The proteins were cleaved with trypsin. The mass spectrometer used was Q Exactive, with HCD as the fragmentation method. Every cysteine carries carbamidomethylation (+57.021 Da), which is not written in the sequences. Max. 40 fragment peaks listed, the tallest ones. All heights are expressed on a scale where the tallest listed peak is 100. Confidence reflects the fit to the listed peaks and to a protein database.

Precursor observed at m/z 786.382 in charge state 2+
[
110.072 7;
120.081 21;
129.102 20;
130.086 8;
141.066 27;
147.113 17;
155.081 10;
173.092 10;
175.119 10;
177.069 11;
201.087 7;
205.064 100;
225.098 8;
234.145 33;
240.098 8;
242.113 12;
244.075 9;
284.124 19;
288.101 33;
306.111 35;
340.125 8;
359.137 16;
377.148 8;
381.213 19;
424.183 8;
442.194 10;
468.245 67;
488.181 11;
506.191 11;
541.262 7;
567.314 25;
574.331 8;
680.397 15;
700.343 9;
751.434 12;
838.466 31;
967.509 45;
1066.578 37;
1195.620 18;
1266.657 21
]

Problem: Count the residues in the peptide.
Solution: Number of residues: 15.

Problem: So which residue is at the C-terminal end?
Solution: Lysine (K)

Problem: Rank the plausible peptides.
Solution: M(ox)GTAEVESALVSFSK, confident, 99%

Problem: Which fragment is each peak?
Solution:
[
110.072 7 ?;
120.081 21 immonium F;
129.102 20 y1-H2O;
130.086 8 y1-NH3;
141.066 27 b2-CH4SO;
147.113 17 y1;
155.081 10 internal TA-H2O;
173.092 10 internal TA;
175.119 10 ?;
177.069 11 a2;
201.087 7 internal AE;
205.064 100 b2;
225.098 8 ?;
234.145 33 y2;
240.098 8 ?;
242.113 12 b3-CH4SO;
244.075 9 ?;
284.124 19 ?;
288.101 33 b3-H2O;
306.111 35 b3;
340.125 8 ?;
359.137 16 b4-H2O;
377.148 8 b4;
381.213 19 y3;
424.183 8 ?;
442.194 10 b5-CH4SO;
468.245 67 y4;
488.181 11 b5-H2O;
506.191 11 b5;
541.262 7 b6-CH4SO;
567.314 25 y5;
574.331 8 ?;
680.397 15 y6;
700.343 9 ?;
751.434 12 y7;
838.466 31 y8;
967.509 45 y9;
1066.578 37 y10;
1195.620 18 y11;
1266.657 21 y12
]

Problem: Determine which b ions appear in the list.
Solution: b2, b3, b4 and b5.